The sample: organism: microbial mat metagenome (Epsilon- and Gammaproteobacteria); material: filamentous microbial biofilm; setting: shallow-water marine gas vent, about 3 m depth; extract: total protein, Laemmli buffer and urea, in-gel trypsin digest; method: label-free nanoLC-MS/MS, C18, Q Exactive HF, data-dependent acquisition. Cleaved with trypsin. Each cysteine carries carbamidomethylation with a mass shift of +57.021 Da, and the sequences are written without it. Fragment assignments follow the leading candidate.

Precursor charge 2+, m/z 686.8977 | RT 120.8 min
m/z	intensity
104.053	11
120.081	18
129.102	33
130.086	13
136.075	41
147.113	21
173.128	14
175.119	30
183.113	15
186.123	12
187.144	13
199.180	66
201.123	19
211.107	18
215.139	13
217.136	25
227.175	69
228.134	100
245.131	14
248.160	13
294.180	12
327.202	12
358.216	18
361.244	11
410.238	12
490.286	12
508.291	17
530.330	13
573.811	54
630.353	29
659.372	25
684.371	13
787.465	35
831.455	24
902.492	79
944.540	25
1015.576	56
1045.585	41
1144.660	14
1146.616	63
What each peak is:
| m/z | ion |
|---|---|
| 175.119 | y1+ +R |
| 530.330 | y4+ +ELL |
| 659.372 | y5+ +E |
| 787.465 | y6+ +K |
| 902.492 | y7+ +D |
| 1015.576 | y8+ +I |
| 508.291 | y8++ |
| 1146.616 | y9+ +M |
| 573.811 | y9++ |
| 630.353 | y10++ +L |
| 227.175 | b2+ +LL |
| 358.216 | b3+ +M |
| 199.180 | a2+ |
| 217.136 | LM-CO internal |
| 245.131 | LM internal |
| 104.053 | immonium M |
Top candidate: LLMIDKEELLR (prob. 99%)
Precursor error: +0.9 ppm
Share of listed intensity explained: 54%
Order not shown by the fragments: E8-L10